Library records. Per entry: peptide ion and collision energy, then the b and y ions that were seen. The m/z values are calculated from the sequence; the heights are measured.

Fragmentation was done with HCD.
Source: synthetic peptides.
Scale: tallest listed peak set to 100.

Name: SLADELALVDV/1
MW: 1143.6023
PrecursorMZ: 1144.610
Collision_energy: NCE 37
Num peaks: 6
201.1234 100 b2
272.1605 67 b3
387.1874 80 b4
516.2300 55 b5
629.3141 36 b6
700.3512 21 b7

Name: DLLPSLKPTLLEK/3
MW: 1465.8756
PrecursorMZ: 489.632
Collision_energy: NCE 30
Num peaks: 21
147.1128 9 y1
229.1183 49 b2
276.1554 6 y2
342.2024 3 b3
350.7156 1 y6++
389.2395 3 y3
414.7631 2 y7++
471.3051 1 y8++
502.3235 2 y4
514.8212 12 y9++
563.3475 100 y10++
603.3712 2 y5
619.8896 34 y11++
676.4316 1 y12++
700.4240 34 y6
767.4662 1 b7
828.5189 10 y7
864.5189 1 b8
941.6030 6 y8
1028.6350 8 y9
1125.6877 1 y10

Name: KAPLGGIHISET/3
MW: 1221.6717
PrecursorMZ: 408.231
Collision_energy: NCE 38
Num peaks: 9
120.0655 100 y1
200.1394 20 b2
297.1921 13 b3
387.7347 15 b8++
410.2762 20 b4
487.7927 2 b10++
524.3191 3 b6
637.4032 18 b7
774.4621 8 b8

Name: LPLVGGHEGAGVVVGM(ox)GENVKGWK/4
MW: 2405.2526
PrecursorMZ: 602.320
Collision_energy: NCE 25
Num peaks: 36
147.1128 9 y1
211.1441 55 b2
324.2282 15 b3
337.7029 7 b7++
366.2136 3 y6++
390.2136 11 y3
402.2242 15 b8++
407.5413 5 y11+++
423.2966 10 b4
430.7349 6 y7++
440.5641 3 y12+++
459.2456 5 y8++
466.2534 13 b10++
494.7642 15 b11++
516.2731 4 y15+++
518.3085 4 y4
532.7633 7 y9++
544.2984 23 b12++
561.2740 39 y10++
610.8082 50 y11++
660.3425 45 y12++
661.9950 64 y20+++
695.0178 60 y21+++
709.8766 6 y13++
731.4199 6 y6
732.7125 100 y22+++
738.3874 17 y14++
765.0634 60 y23+++
773.9059 7 y15++
802.4167 20 y16++
866.9380 8 y17++
917.4839 7 y8
988.5211 4 b11
992.4889 4 y20++
1087.5895 6 b12
1121.5408 9 y10

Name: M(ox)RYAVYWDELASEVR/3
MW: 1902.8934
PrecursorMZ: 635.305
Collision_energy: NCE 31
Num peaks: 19
175.1190 14 y1
245.6346 1 y4++
274.1874 23 y2
403.2299 11 y3
490.2620 48 y4
493.7313 2 b7++
538.2442 11 b4
551.2448 9 b8++
561.2991 100 y5
615.7661 5 b9++
637.3126 63 b5
674.3832 44 y6
800.3760 79 b6
803.4258 35 y7
918.4527 47 y8
986.4553 12 b7
1101.4822 14 b8
1104.5320 12 y9
1230.5248 21 b9

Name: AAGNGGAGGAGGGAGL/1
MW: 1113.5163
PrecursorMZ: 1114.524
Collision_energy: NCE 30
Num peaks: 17
314.1459 30 b4
371.1674 46 b5
428.1888 48 b6
431.2249 41 y6
499.2259 19 b7
502.2620 28 y7
556.2474 24 b8
559.2834 20 y8
613.2689 39 b9
616.3049 100 y9
684.3060 42 b10
687.3420 38 y10
744.3635 31 y11
801.3849 39 y12
855.3704 20 b13
926.4075 19 b14
972.4493 28 y14

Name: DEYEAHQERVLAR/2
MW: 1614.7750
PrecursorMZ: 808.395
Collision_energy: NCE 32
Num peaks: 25
175.1190 38 y1
245.0768 13 b2
246.1561 3 y2
359.2401 3 y3
408.1401 6 b3
458.3085 9 y4
504.7885 8 y8++
537.1827 3 b4
540.3071 53 y9++
579.7441 6 b9++
604.8284 2 y10++
608.2198 2 b5
614.4097 14 y5
629.2784 5 b10++
685.8204 8 b11++
686.3600 41 y11++
721.3389 6 b12++
745.2787 3 b6
750.8813 100 y12++
871.5108 2 y7
873.3373 6 b7
1002.3799 7 b8
1008.5698 3 y8
1370.6335 2 b11
1441.6707 7 b12

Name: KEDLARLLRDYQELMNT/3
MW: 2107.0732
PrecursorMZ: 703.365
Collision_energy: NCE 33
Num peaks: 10
120.0655 55 y1
234.1084 18 y2
605.8488 25 b10++
751.4097 15 b12++
815.9310 100 b13++
826.4781 23 b7
872.4730 69 b14++
937.9933 83 b15++
990.4964 20 y16++
995.0148 33 b16++